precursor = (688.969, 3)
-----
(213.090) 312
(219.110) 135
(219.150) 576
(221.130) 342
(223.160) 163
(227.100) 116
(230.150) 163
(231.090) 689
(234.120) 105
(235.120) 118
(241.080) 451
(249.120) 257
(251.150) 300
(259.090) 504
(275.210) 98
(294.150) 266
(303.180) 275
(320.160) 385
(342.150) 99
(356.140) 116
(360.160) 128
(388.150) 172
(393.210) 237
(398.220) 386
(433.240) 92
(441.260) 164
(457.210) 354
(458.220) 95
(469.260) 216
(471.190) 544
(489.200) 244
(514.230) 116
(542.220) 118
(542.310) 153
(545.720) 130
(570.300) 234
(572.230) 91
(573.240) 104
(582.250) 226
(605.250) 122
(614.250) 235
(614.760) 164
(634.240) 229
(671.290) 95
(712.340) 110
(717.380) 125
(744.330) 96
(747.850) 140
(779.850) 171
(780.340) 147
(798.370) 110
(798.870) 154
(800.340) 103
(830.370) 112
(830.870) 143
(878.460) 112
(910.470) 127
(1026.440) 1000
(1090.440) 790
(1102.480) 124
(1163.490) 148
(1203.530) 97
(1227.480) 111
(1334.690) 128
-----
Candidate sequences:
- EEFTAFLHPEEYDYM(+15.99)K [confident]
Modified residues: oxidation on M15
Formula: C95H129N19O31S
Monoisotopic mass: 2063.8823 Da
Explained intensity: 50%
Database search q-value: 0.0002
Source protein: Calumenin (Calu, O35783)
Position in protein: 174-189
Protein's organism: Rattus norvegicus
Fragment matches:
-----
(213.090) 312 <?>
(219.110) 135 <?>
(219.150) 576 <?>
(221.130) 342 <?>
(223.160) 163 <?>
(227.100) 116 <?>
(230.150) 163 <y2-CH4SO+>
(231.090) 689 <?>
(234.120) 105 <?>
(235.120) 118 <?>
(241.080) 451 <b2-H2O+>
(249.120) 257 <?>
(251.150) 300 <?>
(259.090) 504 <b2+>
(275.210) 98 <?>
(294.150) 266 <y2+>
(303.180) 275 <?>
(320.160) 385 <internal FTA>
(342.150) 99 <?>
(356.140) 116 <?>
(360.160) 128 <?>
(388.150) 172 <b3-H2O+>
(393.210) 237 <y3-CH4SO+>
(398.220) 386 <internal FLH>
(433.240) 92 <internal TAFL>
(441.260) 164 <?>
(457.210) 354 <y3+>
(458.220) 95 <?>
(469.260) 216 <?>
(471.190) 544 <?>
(489.200) 244 <b4-H2O+>
(514.230) 116 <?>
(542.220) 118 <?>
(542.310) 153 <?>
(545.720) 130 <y8++>
(570.300) 234 <?>
(572.230) 91 <y4+>
(573.240) 104 <?>
(582.250) 226 <y9-CH4SO++>
(605.250) 122 <y9-H2O++>
(614.250) 235 <y9++>
(614.760) 164 <?>
(634.240) 229 <?>
(671.290) 95 <?>
(712.340) 110 <?>
(717.380) 125 <?>
(744.330) 96 <y11++>
(747.850) 140 <y12-CH4SO++>
(779.850) 171 <y12++>
(780.340) 147 <?>
(798.370) 110 <y13-CH4SO++>
(798.870) 154 <y13-CH4SO++ iso1>
(800.340) 103 <y6-CH4SO+>
(830.370) 112 <y13++>
(830.870) 143 <y13++ iso1>
(878.460) 112 <?>
(910.470) 127 <?>
(1026.440) 1000 <y8-CH4SO+>
(1090.440) 790 <y8+>
(1102.480) 124 <?>
(1163.490) 148 <y9-CH4SO+>
(1203.530) 97 <?>
(1227.480) 111 <y9+>
(1334.690) 128 <?>
-----

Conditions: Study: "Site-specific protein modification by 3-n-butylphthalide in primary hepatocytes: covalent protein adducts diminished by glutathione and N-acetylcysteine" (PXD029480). Source organism: Rattus norvegicus. enzyme=trypsin. Source instrument: Q Exactive HF-X.